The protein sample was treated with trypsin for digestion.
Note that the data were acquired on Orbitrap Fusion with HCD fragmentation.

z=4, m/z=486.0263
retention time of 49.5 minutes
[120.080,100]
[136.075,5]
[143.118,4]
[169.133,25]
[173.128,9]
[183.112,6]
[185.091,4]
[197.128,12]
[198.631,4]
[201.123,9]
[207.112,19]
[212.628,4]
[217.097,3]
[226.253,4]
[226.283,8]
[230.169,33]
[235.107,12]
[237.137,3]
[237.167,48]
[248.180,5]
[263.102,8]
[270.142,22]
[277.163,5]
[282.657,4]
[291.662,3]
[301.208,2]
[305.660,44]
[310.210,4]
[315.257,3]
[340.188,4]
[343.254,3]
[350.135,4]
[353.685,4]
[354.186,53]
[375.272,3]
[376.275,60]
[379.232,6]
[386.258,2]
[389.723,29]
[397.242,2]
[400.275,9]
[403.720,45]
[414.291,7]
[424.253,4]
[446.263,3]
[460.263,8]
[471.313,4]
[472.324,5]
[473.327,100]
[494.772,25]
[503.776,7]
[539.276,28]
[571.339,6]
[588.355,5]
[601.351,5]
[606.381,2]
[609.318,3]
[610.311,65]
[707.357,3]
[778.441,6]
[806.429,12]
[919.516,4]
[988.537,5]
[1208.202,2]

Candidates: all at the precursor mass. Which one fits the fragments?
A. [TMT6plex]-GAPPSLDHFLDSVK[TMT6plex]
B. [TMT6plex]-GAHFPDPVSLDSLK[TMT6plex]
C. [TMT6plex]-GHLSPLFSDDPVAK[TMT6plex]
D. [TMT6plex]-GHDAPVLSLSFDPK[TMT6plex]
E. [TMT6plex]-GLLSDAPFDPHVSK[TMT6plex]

Final answer: D, [TMT6plex]-GHDAPVLSLSFDPK[TMT6plex].

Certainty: very strong
Fragment annotation:
Imm-F: 120.080
int. PV-CO: 169.133
int. LS-CO: 173.128
int. LS-H2O: 183.112
int. PV: 197.128
int. LS: 201.123
int. SF-CO: 207.112
b2^2+: 212.628
int. SF-H2O: 217.097
whole tag: 230.169
int. SF: 235.107
y2^2+: 237.167
int. FD: 263.102
b3^2+: 270.142
b4^2+: 305.660
int. PVL: 310.210
int. SFD: 350.135
b5^2+: 354.186
y1: 376.275
int. PVLS: 397.242
b6^2+: 403.720
b2: 424.253
b7^2+: 460.263
y2: 473.327
b8-H2O^2+: 494.772
b8^2+: 503.776
b3: 539.276
y3: 588.355
b4: 610.311
b5: 707.357
a6: 778.441
b6: 806.429
b7: 919.516
b8-H2O: 988.537